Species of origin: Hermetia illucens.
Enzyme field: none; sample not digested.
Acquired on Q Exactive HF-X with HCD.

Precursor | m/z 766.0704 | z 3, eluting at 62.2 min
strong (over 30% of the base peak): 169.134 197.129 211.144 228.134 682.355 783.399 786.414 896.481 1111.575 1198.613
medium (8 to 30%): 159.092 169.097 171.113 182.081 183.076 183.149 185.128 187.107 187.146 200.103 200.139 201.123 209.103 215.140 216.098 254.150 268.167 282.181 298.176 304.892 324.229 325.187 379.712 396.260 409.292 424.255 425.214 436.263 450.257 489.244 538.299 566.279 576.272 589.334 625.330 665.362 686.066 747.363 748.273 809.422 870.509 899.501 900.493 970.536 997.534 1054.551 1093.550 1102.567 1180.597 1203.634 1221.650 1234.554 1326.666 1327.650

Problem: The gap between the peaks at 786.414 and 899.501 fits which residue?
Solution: Peak-to-peak difference 113.087; matches leucine or isoleucine (L/I), residue mass 113.084.

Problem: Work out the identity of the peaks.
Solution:
182.081 → y1
425.214 → y3
538.299 → y4
625.330 → y5
682.355 → y6
783.399 → y7
896.481 → y8
997.534 → y9
1054.551 → y10
1111.575 → y11
1198.613 → y12
1326.666 → y13
489.244 → b4
576.272 → b5
786.414 → b7
899.501 → b8
450.257 → b8++
970.536 → b9
1180.597 → y12-H2O
183.149 → internal-PL-CO
185.128 → internal-LA
187.146 → internal-TL-CO
197.129 → internal-TL-H2O
200.103 → internal-AQ
201.123 → internal-SL
211.144 → internal-PL
215.140 → internal-TL
216.098 → internal-QS
298.176 → internal-SPL
324.229 → internal-PLL
159.092 → imm W

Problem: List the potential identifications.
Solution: SSKWSPLLAQSGGTLTGSLSRY (confidence 0.99)

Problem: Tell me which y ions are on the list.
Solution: y1, y3, y4, y5, y6, y7, y8, y9, y10, y11, y12 and y13.